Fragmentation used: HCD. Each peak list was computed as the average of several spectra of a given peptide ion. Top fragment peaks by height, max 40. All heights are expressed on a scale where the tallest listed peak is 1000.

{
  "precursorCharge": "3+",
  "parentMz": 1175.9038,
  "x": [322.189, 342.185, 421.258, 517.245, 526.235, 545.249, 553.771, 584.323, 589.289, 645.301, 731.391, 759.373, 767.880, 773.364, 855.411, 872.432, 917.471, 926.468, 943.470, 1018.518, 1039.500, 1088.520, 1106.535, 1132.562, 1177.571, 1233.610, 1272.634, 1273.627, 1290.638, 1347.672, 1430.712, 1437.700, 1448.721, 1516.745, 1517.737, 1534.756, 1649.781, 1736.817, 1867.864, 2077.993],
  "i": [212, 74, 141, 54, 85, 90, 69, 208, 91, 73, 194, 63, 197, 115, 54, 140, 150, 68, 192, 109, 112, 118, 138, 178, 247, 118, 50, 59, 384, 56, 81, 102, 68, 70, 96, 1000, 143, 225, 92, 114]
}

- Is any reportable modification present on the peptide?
  No modifications to list.

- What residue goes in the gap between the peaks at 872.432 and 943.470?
  The separation is 71.038, consistent with alanine (A) at residue mass 71.037.

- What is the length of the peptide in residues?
  Residues: 31.

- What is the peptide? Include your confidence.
  1. VGMTQQQVAYALGTPLMSDPFGTNTWFYVFR (99%)

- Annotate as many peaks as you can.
  1534.756 y12 | 1177.571 b11 | 1736.817 y14 | 322.189 y2 | 584.323 y4 | 767.880 y12^2 | 731.391 y5 | 943.470 b9 | 1132.562 y8 | 917.471 y6 | 1649.781 y13 | 421.258 y3 | 872.432 b8 | 1106.535 b10 | 1088.520 b10-H2O | 1233.610 y9 | 773.364 b7 | 2077.993 y17 | 1039.500 y17^2 | 1018.518 y7 | 1437.700 y11 | 1517.737 y12-NH3 | 1867.864 y15 | 1430.712 b14-H2O | 342.185 int PLM | 645.301 b6 | 1516.745 y12-H2O | 1448.721 b14 | 759.373 y12-NH3^2 | 1273.627 b12-NH3 | 1347.672 b13 | 517.245 b5 | 855.411 b8-NH3 | 1272.634 b12-H2O

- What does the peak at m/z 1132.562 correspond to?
  The ion y8 accounts for m/z 1132.562: the last 8 residues (NTWFYVFR), charge 1+.

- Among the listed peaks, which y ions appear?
  y2, y3, y4, y5, y6, y7, y8, y9, y11, y12, y13, y14, y15 and y17.

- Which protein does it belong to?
  Outer membrane protein assembly factor BamE (bamE, P0A937), residues 48 to 78.